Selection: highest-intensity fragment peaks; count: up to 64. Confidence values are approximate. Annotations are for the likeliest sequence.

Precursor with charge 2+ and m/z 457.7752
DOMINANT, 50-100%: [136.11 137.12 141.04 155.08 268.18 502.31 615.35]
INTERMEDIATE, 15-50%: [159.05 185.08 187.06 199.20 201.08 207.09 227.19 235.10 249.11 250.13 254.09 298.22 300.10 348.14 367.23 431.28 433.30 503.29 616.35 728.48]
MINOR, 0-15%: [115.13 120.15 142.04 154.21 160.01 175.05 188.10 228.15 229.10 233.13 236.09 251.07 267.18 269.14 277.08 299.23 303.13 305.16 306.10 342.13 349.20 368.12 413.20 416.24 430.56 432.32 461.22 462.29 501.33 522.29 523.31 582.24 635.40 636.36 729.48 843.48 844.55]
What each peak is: 136.11 Imm-Y, 155.08 y1, 159.05 a2, 187.06 b2, 250.13 y2-H2O, 268.18 y2, 300.10 b3, 413.20 b4 or y3-H2O, 431.28 y3, 432.32 y3+i, 502.31 y4, 503.29 y4+i, 615.35 y5, 616.35 y5+i, 728.48 y6, 729.48 y6+i, 843.48 y7, 844.55 y7+i
Putative IDs: {"ADLIAYLK[Label:13C(6)15N(2)]": "secure, 99%"}
Modified residues: a heavy SILAC label on K8 | Chemical formula: C37[13C]6H71N7[15N]2O12 | Precursor mass error: -0.6 ppm | Bonds covered: 7 of 7 | Taxon: Homo sapiens | Stretches of unproven order: none

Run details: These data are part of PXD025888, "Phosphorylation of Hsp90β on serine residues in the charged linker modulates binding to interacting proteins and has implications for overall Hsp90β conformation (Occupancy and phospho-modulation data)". Species: Homo sapiens. Instrument | Orbitrap Fusion. Expect fragment mass errors of up to 0.5 m/z.